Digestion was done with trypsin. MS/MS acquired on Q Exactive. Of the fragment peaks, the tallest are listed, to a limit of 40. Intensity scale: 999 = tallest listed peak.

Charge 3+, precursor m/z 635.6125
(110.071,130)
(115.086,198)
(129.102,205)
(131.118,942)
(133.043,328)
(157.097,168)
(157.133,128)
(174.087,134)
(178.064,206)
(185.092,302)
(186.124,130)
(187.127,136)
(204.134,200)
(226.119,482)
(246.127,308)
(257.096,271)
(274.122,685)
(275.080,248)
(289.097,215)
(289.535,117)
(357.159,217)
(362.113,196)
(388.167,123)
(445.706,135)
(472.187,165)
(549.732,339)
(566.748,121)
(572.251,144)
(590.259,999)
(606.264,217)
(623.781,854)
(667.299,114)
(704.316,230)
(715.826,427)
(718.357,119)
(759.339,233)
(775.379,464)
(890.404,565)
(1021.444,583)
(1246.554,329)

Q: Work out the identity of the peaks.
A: {"204.134": "y2", "590.259": "y5", "718.357": "y6", "775.379": "y7", "890.404": "y8", "445.706": "y8^2", "1021.444": "y9", "1246.554": "y11", "623.781": "y11^2", "667.299": "y12^2", "715.826": "y13^2", "759.339": "y14^2", "274.122": "b2", "388.167": "b3", "572.251": "b5", "129.102": "y1-18", "186.124": "y2-18", "566.748": "y10-17^2", "246.127": "a2", "157.097": "int. SP-28", "185.092": "int. SP", "226.119": "int. PQ", "275.080": "int. C(cam)N", "357.159": "int. PQM", "362.113": "int. C(cam)NS", "472.187": "int. PQMN(deam)", "133.043": "imm C(cam)"}

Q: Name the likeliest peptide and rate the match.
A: LC(cam)NSPSPQMN(deam)GKPC(cam)EGK
Match confidence: 0.99

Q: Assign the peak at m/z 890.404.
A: The m/z 890.404 peak is y8, meaning the last 8 residues (NGKPCEGK), charge 1+.

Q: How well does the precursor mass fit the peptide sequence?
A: Using the theoretical m/z of 635.6148, one obtains an error of -3.7 ppm.

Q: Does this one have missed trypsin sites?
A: Missed sites: 0.